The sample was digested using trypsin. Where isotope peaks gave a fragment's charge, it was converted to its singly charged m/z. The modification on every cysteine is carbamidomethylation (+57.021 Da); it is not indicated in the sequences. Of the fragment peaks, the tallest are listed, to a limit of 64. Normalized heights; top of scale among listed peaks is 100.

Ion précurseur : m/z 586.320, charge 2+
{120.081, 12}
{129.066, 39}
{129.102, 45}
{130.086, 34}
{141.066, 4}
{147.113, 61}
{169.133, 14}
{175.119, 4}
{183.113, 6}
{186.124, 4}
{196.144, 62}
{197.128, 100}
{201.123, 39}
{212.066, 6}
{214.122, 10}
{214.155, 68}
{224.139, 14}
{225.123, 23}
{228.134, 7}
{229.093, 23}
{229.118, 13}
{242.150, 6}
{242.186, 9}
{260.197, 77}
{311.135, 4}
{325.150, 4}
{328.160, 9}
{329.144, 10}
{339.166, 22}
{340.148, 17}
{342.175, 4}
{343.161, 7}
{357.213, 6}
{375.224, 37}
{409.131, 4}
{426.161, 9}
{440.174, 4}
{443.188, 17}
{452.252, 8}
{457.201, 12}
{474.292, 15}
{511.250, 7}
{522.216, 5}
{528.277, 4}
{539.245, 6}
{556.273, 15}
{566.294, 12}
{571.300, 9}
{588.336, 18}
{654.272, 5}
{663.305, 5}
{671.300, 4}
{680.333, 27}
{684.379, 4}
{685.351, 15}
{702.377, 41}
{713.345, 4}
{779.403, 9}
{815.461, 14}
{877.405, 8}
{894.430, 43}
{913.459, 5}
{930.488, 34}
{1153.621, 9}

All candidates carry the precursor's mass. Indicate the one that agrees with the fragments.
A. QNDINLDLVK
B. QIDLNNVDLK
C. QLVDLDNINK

Choose B, QIDLNNVDLK. Count of matched b and y ions: 2 for A, 9 for B and 3 for C.

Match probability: 99%
Fragment matches: y1-H2O (129.102); y1-NH3 (130.086); y1 (147.113); int(ID-CO) (201.123); a2 (214.155); b2-H2O (224.139); b2-NH3 (225.123); int(LN) (228.134); int(NN) (229.093); int(ID) (229.118); b2 (242.150); y2-H2O (242.186); y2 (260.197); int(NNV) (328.160); int(NVD) (329.144); b3-H2O (339.166); b3-NH3 (340.148); int(LNN) (342.175); int(DLN) (343.161); y3-H2O (357.213); y3 (375.224); int(NNVD) (443.188); b4-H2O (452.252); int(DLNN) (457.201); y4 (474.292); b5-H2O (566.294); y5 (588.336); b6-H2O (680.333); y6-NH3 (685.351); y6 (702.377); b7-H2O (779.403); y7 (815.461); b8-H2O (894.430); y8-NH3 (913.459); y8 (930.488)